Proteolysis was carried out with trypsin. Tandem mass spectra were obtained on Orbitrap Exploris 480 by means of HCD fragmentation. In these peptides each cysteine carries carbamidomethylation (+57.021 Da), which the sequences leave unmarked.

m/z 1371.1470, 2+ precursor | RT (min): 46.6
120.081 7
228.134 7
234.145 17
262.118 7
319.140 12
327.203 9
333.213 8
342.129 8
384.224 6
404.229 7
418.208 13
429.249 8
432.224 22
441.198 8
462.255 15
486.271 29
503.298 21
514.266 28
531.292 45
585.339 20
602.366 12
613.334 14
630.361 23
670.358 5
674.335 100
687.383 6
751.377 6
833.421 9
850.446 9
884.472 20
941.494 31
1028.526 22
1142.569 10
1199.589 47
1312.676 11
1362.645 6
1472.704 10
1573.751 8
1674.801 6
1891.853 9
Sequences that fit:
  VGFNLVGYGCTTCIGNSGPLPDEVSK: 0.99
PTMs: only the fixed ones; Chemical formula: C118H185N31O40S2; Precursor error: -1.5 ppm; Matched intensity: 89%; Bonds covered: 18 of 25; From protein: Aconitate hydratase (acnA, A0ABY3H1X5); Protein positions: 504-529; Neutral mass: 2740.279 Da; Stretches of unproven order: V1-N4, G9-C10, P19-L20, P21-D22, S25-K26
Assigned peaks: 674.335 y6, 1199.589 y12, 531.292 b5, 941.494 y9, 514.266 b5-NH3, 630.361 b6, 432.224 GFNL internal, 1028.526 y10, 503.298 a5, 884.472 y8, 234.145 y2, 462.255 y4, 613.334 b6-NH3, 418.208 b4, 319.140 GFN internal, 602.366 a6, 1312.676 y13, 1472.704 y14, 1142.569 y11, 833.421 b8-NH3, 850.446 b8, 1891.853 y18, 327.203 NLV internal, 333.213 y3, 441.198 PDEV internal, 342.129 PDE internal, 1573.751 y15, 120.081 imm F, 228.134 NL internal, 262.118 FN internal, 1674.801 y16, 1362.645 parent-NH3^2+, 687.383 b7, 384.224 NLVG internal, 670.358 b7-NH3